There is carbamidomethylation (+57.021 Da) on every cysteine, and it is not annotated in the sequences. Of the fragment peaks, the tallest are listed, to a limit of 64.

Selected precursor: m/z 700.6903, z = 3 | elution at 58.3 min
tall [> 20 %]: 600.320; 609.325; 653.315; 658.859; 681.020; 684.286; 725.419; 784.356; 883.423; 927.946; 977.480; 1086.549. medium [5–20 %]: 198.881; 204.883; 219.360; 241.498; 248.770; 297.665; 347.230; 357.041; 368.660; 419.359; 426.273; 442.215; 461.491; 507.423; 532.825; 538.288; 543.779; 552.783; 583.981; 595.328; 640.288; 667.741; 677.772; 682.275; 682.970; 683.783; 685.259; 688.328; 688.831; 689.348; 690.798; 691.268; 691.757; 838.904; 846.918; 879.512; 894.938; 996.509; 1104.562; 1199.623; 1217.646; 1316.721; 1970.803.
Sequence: VNVIEGIYESLVMDEYVK (fairly high)
PTMs: none; Calculated mass: 2099.0497 Da; Mass error: -0.3 ppm; Backbone bonds with an ion: 7 of 17; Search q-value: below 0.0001; Observed mass: 2099.049 Da
Fragment ions:
m/z 426.273: b4
m/z 442.215: y7(2+)
m/z 538.288: y4
m/z 653.315: y5
m/z 688.328: y11(2+)
m/z 688.831: y11(2+) iso1
m/z 725.419: b7
m/z 784.356: y6
m/z 883.423: y7
m/z 996.509: y8
m/z 1086.549: b10-H2O
m/z 1104.562: b10
m/z 1199.623: b11-H2O
m/z 1217.646: b11
m/z 1316.721: b12

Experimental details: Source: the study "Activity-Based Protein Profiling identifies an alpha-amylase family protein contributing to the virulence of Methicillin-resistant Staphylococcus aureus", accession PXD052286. Taxon: Staphylococcus aureus. The sample: strain: USA300 JE2; material: cells; medium: tryptic soy agar with 100 mM MgCl2; time: 24 h growth; extract: streptavidin enrichment of probe-labelled proteins. The digesting enzyme was trypsin. The measurements used LTQ Orbitrap as the mass spectrometer and CID for fragmentation.